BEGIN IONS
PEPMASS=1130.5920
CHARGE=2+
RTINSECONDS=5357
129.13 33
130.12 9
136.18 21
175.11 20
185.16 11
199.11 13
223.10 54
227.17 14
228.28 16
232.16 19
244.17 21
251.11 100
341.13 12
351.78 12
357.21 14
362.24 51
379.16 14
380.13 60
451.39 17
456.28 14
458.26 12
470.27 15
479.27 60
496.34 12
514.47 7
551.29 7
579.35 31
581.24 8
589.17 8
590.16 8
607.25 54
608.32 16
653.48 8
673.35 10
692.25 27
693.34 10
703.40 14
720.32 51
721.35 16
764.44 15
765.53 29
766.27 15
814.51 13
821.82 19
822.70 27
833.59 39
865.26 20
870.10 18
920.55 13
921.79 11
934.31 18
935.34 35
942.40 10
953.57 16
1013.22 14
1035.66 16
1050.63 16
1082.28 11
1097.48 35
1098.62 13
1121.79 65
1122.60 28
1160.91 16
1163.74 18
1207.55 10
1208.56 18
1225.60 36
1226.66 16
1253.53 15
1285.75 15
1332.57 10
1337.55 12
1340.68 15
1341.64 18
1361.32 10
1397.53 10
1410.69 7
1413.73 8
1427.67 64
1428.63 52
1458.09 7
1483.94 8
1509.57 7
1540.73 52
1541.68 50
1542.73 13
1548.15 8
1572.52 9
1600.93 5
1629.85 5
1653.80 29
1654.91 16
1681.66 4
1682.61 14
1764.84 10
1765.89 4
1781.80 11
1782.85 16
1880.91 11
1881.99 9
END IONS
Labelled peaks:
175.11,y_1
232.16,y_2
379.16,y_3
579.35,y_5
1097.48,y_10
1225.60,y_11
1340.68,y_12
1427.67,y_13
1540.73,y_14
1653.80,y_15
1781.80,y_16
1880.91,y_17
251.11,b_2
380.13,b_3
479.27,b_4
607.25,b_5
720.32,b_6
833.59,b_7
920.55,b_8
1681.66,b_15
1207.55,y_11-H2O
1208.56,y_11-NH3
1410.69,y_13-NH3
1764.84,y_16-NH3
589.17,b_5-H2O
703.40,b_6-NH3
223.10,a_2
1121.79,precursor-H2O^2
136.18,immonium Y
608.32,b_5 13C
721.35,b_6 13C
1098.62,y_10 13C
1226.66,y_11 13C
1428.63,y_13 13C
1541.68,y_14 13C
1654.91,y_15 13C
1765.89,y_16-NH3 13C
Matches:
1) HLEVQILSDQYGNAISLFGR	very high, 99%
Chemical formula: C101H158N28O31 | Calculated monoisotopic mass: 2259.1648 Da | Intensity explained: 55% | Backbone bonds with an ion: 13 of 19 | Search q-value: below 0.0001 | Precursor neutral mass: 2259.169 Da | Stretches of unproven order: H1-L2, Y11-I15, S16-L17

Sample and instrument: Sampled organism(s): Xenopus laevis. Sample details: material: egg extract; extract: biotinylated H3.3 N-terminal tail peptide pull-down, streptavidin beads. Digestion of the proteins employed trypsin. Mass spectrometer: Orbitrap Fusion. Fragmentation method: HCD. Fragments were measured at unit resolution, so match them within 0.5 m/z.